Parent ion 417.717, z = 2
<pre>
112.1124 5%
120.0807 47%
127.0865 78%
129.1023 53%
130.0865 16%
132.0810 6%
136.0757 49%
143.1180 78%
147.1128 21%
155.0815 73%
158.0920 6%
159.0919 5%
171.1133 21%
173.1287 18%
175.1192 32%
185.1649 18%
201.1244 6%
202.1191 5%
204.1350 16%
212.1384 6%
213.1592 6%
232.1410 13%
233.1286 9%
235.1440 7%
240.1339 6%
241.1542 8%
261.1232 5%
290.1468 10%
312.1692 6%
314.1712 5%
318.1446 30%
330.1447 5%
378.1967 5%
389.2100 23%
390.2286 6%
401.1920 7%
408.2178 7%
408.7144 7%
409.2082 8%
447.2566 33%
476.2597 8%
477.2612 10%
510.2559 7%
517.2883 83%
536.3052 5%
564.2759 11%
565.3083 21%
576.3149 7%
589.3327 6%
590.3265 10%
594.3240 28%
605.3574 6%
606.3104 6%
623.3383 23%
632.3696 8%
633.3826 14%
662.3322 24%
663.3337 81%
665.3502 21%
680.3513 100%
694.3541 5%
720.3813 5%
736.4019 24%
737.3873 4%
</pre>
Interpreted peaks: 127.0865 = a2, 136.0757 = imm(Y), 155.0815 = b2, 158.0920 = y1-NH3, 159.0919 = imm(W), 175.1192 = y1, 232.1410 = y2, 233.1286 = internal PY-CO, 261.1232 = internal PY, 290.1468 = a3, 318.1446 = b3, 389.2100 = y6++, 401.1920 = y3-NH3, 408.7144 = p-H2O++, 517.2883 = y4, 680.3513 = y5
Sequence: GPYVWGR, 0.95
Modified residues: none
Formula: C40H55N11O9
Theoretical neutral mass: 833.4184 Da
Share of listed intensity explained: 41%
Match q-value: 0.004
From protein: Aminopeptidase B (Rnpep, Q8VCT3)
Residues: 279-285
Protein's organism: Mus musculus
Neutral mass: 833.419 Da

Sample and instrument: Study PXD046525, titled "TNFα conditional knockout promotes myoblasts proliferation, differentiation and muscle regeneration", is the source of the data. Source organism: Mus musculus. Sample conditions: material: primary myoblasts; genotype: floxed control (Tnf flox); time: 2 days differentiation; extract: cytoplasmic protein fraction. enzyme=trypsin. Spectra were acquired by HCD fragmentation; the instrument was Orbitrap Exploris 480.